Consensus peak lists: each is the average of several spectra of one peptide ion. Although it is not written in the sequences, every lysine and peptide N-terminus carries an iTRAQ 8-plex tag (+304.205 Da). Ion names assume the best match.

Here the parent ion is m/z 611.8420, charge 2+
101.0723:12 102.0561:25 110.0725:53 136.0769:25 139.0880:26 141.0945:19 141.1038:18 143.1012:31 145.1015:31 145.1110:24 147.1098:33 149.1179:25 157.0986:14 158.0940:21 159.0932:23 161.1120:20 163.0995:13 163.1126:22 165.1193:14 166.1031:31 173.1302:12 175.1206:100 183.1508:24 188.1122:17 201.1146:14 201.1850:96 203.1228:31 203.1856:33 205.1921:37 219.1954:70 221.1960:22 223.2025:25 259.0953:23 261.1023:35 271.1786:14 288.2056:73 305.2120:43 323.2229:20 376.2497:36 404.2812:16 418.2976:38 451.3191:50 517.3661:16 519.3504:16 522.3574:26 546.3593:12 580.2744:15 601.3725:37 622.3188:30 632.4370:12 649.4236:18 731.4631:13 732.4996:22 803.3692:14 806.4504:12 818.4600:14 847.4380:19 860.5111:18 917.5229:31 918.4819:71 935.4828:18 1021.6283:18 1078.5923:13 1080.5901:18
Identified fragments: 175.1206 y1, 288.2056 y2, 601.3725 y5, 847.4380 y7, 376.2497 b1, 622.3188 b3, 806.4504 b5, 935.4828 b6, 158.0940 y1-17, 271.1786 y2-17, 102.0561 immonium E, 305.2120 cleaved tag
Best hit: AMDIAEIR
Est. probability: 99%
Other contenders: none
Modifications: only the fixed ones
Molecular formula: C45[13C]7H91N14[15N]O16S
Backbone bonds with an ion: 5 of 7
Taxon: Escherichia coli
Stretches of unproven order: M2-D3, I4-A5

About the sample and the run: Taxonomy: Escherichia coli. Peptides were fragmented with HCD.